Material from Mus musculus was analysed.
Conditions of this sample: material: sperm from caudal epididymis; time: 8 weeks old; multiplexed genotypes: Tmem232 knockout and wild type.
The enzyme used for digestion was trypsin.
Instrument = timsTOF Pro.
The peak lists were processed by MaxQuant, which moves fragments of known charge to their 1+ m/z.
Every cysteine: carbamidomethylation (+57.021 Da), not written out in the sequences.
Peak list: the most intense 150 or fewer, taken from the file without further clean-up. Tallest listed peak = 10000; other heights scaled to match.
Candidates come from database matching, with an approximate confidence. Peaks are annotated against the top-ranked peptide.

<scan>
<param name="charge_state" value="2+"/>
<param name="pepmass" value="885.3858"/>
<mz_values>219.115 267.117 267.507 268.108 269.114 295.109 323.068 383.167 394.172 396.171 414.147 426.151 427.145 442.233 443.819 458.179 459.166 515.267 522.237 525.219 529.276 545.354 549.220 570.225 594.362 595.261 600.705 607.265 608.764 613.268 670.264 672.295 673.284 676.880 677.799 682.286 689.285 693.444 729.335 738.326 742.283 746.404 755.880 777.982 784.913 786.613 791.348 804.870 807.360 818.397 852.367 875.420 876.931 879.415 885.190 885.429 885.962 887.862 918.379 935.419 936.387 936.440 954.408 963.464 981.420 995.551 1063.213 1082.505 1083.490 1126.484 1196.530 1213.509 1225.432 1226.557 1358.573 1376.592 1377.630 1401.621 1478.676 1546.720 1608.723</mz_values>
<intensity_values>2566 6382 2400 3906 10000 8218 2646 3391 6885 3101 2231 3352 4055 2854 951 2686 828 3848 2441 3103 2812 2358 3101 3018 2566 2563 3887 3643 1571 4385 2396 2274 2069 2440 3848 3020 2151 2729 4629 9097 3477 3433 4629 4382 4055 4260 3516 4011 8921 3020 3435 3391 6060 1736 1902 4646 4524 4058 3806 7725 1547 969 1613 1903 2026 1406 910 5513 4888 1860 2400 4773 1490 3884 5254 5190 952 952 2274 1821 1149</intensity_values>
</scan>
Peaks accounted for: 442.233 = y4+; 529.276 = y5+; 807.360 = y7+; 935.419 = y8+; 1082.505 = y9+; 1213.509 = y10+; 607.265 = y10++; 1376.592 = y11+; 738.326 = y12++; 295.109 = b2+; 394.172 = b3+; 1126.484 = b8+; 918.379 = y8-NH3+; 1358.573 = y11-H2O+; 729.335 = y12-H2O++; 670.264 = b5-H2O+; 267.117 = a2+; 383.167 = internal STHG; 525.219 = internal MVYM
What it could be:
* YMVYMFQYDSTHGK (confidence 99%)
Theoretical neutral mass: 1768.7589 Da; Error: -1.1 ppm; Intensity explained: 35%; Measured neutral mass: 1768.757 Da